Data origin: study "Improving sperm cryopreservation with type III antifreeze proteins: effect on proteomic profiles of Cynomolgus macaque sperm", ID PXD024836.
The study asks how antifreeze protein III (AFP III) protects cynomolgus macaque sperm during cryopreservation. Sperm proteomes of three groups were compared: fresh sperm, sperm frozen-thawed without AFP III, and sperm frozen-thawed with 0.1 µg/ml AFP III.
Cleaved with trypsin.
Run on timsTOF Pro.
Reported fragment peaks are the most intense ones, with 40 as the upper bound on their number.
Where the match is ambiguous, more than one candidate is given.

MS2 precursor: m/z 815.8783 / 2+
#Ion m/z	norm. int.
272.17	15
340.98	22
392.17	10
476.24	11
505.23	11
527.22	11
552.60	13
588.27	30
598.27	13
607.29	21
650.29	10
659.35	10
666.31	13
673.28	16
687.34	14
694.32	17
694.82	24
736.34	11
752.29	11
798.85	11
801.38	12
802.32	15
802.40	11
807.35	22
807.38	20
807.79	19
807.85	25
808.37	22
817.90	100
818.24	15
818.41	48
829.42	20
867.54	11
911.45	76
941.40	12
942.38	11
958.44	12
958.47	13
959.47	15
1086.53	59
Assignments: 272.17 y2 +PR; 829.42 y7; 958.47 y8 +E; 1086.53 y9 +Q; 673.28 b5; 802.32 b6 +E; 527.22 b4-H2O; 807.35 prec-NH3^2+; 807.85 prec-NH3^2+ isotope; 959.47 y8 isotope
Leading candidate: (+42.01)-TTYHQEGQMQLPR - high, 90%
Precursor mass error: -9.1 ppm
Share of listed intensity explained: 25%
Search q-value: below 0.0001
Measured neutral mass: 1629.742 Da